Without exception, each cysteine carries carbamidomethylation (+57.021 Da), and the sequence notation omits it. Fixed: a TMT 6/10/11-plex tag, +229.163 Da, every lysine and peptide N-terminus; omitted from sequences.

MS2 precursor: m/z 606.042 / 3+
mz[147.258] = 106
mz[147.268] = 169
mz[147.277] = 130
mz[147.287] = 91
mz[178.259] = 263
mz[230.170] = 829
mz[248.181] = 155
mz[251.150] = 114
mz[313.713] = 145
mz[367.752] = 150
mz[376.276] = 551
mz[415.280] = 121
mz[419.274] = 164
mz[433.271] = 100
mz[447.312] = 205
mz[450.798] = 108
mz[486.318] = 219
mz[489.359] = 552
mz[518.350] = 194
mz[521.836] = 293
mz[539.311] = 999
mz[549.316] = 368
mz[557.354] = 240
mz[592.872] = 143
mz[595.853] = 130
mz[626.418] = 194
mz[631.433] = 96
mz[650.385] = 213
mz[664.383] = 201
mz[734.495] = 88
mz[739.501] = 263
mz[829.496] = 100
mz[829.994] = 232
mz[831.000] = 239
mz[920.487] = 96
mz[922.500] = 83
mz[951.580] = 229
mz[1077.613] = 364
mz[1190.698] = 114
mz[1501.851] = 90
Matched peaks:
230.170 → intact tag
251.150 → internal LH
313.713 → y3++
367.752 → b2++
376.276 → y1
433.271 → b3++
489.359 → y2
539.311 → b5++
595.853 → b6++
626.418 → y3
664.383 → b7++
734.495 → b2
739.501 → y4
951.580 → y6
1077.613 → b5
1190.698 → b6
Best match: FKMPDLHLK
Conf.: 99%
Also possible: none close
Molecular formula: C77[13C]12H145N16[15N]3O18S
Monoisotopic mass: 1815.1049 Da
Bonds covered: 6 of 8
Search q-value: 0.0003
Precursor neutral mass: 1815.104 Da
Residues the ladder does not order: F1-K2, P4-D5

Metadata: Taxonomy: Cricetulus griseus. Sample conditions: tmt channels: CHO-K1-IgG cells, CHL-YN-IgG cells, lung tissue (triplicates); fraction: 23. The sample was digested using trypsin. The instrument was Orbitrap Fusion Lumos, and the fragmentation method was HCD.